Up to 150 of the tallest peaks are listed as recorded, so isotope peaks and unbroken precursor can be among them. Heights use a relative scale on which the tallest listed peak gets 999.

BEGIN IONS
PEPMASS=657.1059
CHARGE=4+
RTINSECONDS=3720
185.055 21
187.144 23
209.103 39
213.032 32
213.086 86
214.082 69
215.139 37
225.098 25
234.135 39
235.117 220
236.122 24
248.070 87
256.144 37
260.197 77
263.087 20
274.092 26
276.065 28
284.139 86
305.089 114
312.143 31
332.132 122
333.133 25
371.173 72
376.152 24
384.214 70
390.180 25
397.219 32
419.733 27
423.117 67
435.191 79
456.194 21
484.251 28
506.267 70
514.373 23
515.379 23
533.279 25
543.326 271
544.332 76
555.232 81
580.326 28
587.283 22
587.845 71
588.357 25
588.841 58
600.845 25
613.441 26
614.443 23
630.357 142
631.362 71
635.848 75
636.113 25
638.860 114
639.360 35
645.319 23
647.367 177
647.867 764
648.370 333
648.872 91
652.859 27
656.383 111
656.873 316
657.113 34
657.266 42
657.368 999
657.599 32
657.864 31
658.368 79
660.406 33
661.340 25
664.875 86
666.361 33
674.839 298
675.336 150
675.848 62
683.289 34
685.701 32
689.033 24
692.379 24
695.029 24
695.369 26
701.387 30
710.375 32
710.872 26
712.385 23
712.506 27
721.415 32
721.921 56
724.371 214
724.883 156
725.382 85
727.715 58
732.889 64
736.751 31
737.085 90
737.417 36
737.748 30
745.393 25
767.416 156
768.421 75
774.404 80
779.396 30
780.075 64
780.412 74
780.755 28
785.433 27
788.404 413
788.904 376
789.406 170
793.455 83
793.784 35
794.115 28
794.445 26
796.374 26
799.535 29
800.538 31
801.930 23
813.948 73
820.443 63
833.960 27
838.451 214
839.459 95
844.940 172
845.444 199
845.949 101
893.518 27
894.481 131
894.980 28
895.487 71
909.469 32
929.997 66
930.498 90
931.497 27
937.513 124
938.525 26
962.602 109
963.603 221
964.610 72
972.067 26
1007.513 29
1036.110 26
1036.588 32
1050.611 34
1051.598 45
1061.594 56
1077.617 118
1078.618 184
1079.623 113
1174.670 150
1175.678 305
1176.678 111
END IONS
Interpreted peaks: 788.40 = b14++; 788.90 = b14++ M+1; 674.84 = b12++; 543.33 = y4; 724.37 = b13++; 838.45 = y7; 845.44 = b15++ M+1; 844.94 = b15++; 789.41 = b14++ M+2; 767.42 = y6; 675.34 = b12++ M+1; 630.36 = y5; 894.48 = b16++; 937.51 = y8; 305.09 = b3; 845.95 = b15++ M+2; 839.46 = y7 M+1; 930.50 = b17++ M+1; 248.07 = b2; 793.46 = y21+++; 555.23 = b5; 260.20 = y2; 544.33 = y4 M+1; 768.42 = y6 M+1; 371.17 = internal SPW; 631.36 = y5 M+1; 384.21 = y6++; 930.00 = b17++; 820.44 = y7-H2O; 793.78 = y21+++ M+1; 1050.61 = y9; 683.29 = b6; 909.47 = b8; 397.22 = internal PWL; 736.75 = y19+++; 779.40 = b14-H2O++; 484.25 = internal SPWL; 894.98 = b16++ M+1; 794.12 = y21+++ M+2; 419.73 = y7++; 652.86 = precursor-NH3++++; 794.45 = y21+++ M+3; 972.07 = y17++; 796.37 = b7; 695.37 = b19+++ M+1; 533.28 = b9++; 390.18 = b7-NH3++; 695.03 = b19+++
Best hit: SC[Carbamidomethyl]GLHQLLRGPEVQLVAHSPWLK (prob. 0.99)
Mods: carbamidomethylation on C2
Calculated monoisotopic mass: 2624.4009 Da
Mass error: -2.5 ppm
Intensity explained: 37%
Bonds covered: 17 of 22

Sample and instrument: Sample source (organism): Homo sapiens. The sample: material: urine; method: MStern blot, Q Exactive, 75 min gradient, DDA. Peptides were generated by digestion with trypsin. The method of fragmentation was HCD.